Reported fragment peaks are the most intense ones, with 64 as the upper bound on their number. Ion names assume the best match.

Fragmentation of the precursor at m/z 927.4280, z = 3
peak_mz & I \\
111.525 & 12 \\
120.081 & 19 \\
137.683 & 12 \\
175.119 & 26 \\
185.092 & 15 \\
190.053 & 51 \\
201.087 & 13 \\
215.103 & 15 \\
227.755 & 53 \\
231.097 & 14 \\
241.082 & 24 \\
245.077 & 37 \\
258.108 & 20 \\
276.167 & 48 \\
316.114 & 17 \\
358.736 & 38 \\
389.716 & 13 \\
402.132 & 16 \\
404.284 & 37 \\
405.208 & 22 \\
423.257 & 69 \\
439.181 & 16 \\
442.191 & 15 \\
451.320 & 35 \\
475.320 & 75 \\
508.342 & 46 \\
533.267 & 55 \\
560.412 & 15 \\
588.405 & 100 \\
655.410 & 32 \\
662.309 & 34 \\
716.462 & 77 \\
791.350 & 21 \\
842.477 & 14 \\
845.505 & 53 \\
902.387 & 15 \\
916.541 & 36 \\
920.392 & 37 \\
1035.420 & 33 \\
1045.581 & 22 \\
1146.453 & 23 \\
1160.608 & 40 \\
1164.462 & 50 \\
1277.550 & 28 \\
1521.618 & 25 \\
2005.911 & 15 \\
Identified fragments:
175.119	y(1)
276.167	y(2)
405.208	y(3)
533.267	y(5)
662.309	y(6)
791.350	y(7)
920.392	y(8)
1035.420	y(9)
1164.462	y(10)
1277.550	y(11)
1521.618	y(13)
404.284	b(1)
475.320	b(2)
588.405	b(3)
716.462	b(4)
845.505	b(5)
916.541	b(6)
1045.581	b(7)
1160.608	b(8)
902.387	y(8)-H2O
1146.453	y(10)-H2O
560.412	a(3)
201.087	int EA
215.103	int DV
231.097	int ET
245.077	int ED
258.108	int QE
316.114	int AED
Putative peptide: (tmtpro)-VAIQEAEDVDELEDEEEGAETR - strong
Modified residues: a TMTpro tag on the N-terminus | Formula: C108[13C]7H183N27[15N]2O50 | Share of listed intensity explained: 67% | Protein: La-related protein 6 (LARP6, Q9BRS8) | Precursor neutral mass: 2779.262 Da | Residues the ladder does not order: D10-E11, G18-A19

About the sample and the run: Biological source: Homo sapiens. Experimental condition: material: cells. Peptides were generated by digestion with trypsin. Peptides were fragmented with HCD.